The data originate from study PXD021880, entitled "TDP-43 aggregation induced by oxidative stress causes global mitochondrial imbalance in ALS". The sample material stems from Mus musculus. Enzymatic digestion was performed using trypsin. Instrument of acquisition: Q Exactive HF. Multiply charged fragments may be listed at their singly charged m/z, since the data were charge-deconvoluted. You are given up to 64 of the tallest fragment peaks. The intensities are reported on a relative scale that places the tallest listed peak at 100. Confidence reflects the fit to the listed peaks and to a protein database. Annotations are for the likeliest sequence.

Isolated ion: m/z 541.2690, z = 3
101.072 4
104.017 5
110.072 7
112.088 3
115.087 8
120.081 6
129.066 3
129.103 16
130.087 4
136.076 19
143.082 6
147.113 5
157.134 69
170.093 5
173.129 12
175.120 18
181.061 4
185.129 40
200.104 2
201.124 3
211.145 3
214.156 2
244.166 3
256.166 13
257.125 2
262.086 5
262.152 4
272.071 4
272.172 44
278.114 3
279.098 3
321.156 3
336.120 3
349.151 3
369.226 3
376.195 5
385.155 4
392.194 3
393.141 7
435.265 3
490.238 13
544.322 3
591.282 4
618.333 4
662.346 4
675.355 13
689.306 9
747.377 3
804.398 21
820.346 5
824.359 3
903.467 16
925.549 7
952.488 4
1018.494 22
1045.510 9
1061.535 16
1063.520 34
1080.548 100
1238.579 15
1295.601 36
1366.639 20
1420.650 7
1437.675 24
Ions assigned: 175.120 y1; 262.152 y2; 376.195 y3; 490.238 y4; 675.355 y5; 804.398 y6; 903.467 y7; 1018.494 y8; 591.282 y9(2+); 1238.579 y10; 1295.601 y11; 1366.639 y12; 1437.675 y13; 185.129 b2; 256.166 b3; 1420.650 y13-NH3; 157.134 a2; 101.072 int(AG-CO); 115.087 int(AA-CO); 129.066 int(AG); 143.082 int(AA); 200.104 int(AAG); 257.125 int(AAGG); 278.114 int(GGY); 279.098 int(YD); 336.120 int(GYD); 349.151 int(AGGY); 393.141 int(GGYD); 112.088 immonium R-NH3; 136.076 immonium Y
Candidates, best first:
- ALAAGGYDVEK[Carbamidomethyl]NNSR (toss-up)
- ALAAGGYDVE[Carbamidomethyl]KNNSR (long shot)
The doubt is over which residue is modified.
Observed mass: 1620.785 Da